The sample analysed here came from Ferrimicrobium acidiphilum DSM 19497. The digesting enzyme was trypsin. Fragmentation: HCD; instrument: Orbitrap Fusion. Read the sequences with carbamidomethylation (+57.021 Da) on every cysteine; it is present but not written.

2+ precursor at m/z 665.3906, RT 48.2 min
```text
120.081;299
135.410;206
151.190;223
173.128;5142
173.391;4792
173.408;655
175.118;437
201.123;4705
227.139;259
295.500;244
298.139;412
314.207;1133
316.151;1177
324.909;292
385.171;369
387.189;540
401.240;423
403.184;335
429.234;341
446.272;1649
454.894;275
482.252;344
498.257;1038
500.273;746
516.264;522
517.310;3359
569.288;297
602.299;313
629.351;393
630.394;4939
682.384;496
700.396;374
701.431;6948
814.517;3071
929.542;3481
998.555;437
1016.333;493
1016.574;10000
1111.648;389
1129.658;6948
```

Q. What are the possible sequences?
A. SILSDLAIASIAR (confidence 99%)

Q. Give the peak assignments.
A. [(173.13, "a2"), (175.12, "y1"), (201.12, "b2"), (298.14, "int(LSD-H2O)"), (314.21, "b3"), (316.15, "int(LSD)"), (387.19, "int(SDLA)"), (401.24, "b4"), (429.23, "int(ILSD)"), (446.27, "y4"), (498.26, "b5-H2O"), (500.27, "y10-NH3++"), (516.26, "b5"), (517.31, "y5"), (629.35, "b6"), (630.39, "y6"), (682.38, "b7-H2O"), (701.43, "y7"), (814.52, "y8"), (929.54, "y9"), (998.56, "y10-H2O"), (1016.57, "y10"), (1111.65, "y11-H2O"), (1129.66, "y11")]